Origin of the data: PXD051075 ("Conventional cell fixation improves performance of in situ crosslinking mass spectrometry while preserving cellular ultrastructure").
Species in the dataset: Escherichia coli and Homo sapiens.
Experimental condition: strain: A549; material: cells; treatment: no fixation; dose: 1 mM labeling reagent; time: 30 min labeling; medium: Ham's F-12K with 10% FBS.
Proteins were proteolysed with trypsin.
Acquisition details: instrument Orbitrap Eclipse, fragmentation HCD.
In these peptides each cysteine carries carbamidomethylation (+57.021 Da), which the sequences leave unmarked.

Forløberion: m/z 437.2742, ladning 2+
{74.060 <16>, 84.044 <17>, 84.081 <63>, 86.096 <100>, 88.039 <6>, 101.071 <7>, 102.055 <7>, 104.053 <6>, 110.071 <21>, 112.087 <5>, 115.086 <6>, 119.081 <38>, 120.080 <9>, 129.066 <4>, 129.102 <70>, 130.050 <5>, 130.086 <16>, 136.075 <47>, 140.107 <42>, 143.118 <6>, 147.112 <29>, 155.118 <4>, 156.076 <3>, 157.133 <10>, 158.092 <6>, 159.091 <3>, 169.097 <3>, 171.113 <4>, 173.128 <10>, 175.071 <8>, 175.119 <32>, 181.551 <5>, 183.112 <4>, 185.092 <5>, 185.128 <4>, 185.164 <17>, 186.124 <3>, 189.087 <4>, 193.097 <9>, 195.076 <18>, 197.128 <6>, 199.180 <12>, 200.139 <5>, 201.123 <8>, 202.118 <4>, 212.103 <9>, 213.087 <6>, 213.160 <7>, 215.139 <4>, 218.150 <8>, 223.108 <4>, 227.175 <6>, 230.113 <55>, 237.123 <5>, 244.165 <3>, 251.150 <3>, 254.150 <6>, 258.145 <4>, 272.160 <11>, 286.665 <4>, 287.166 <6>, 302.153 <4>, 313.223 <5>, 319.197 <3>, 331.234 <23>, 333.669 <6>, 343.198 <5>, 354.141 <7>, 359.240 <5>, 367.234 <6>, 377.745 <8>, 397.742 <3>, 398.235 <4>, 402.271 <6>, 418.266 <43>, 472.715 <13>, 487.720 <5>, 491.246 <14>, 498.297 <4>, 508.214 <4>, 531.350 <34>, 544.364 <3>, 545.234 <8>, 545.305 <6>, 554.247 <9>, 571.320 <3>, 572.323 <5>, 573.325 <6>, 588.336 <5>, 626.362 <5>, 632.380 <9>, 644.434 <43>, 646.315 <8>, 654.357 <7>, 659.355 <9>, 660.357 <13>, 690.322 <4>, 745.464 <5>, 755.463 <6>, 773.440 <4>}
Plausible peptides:
1. TQIISK(+56.03)K: fairly confident, 90%
Modifications: propionylation on K6; Chemical formula: C39H72N10O12; Calculated monoisotopic mass: 872.5331 Da; Share of listed intensity explained: 46%; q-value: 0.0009; From protein: 26S proteasome non-ATPase regulatory subunit 12 (PSMD12, O00232); Taxon: Homo sapiens; Residues whose order the peaks leave open: T1-Q2
Peak assignments: a1 74.060, imm Q-NH3 84.044, imm K-NH3 84.081, imm L/I 86.096, imm Q 101.071, y1-H2O 129.102, y1-NH3 130.086, y1 147.112, a2 202.118, b2-H2O 212.103, b2-NH3 213.087, b2 230.113, y2-H2O 313.223, y2 331.234, b3 343.198, y6-H2O^2 377.745, y3 418.266, y4 531.350, y5 644.434, y6-NH3 755.463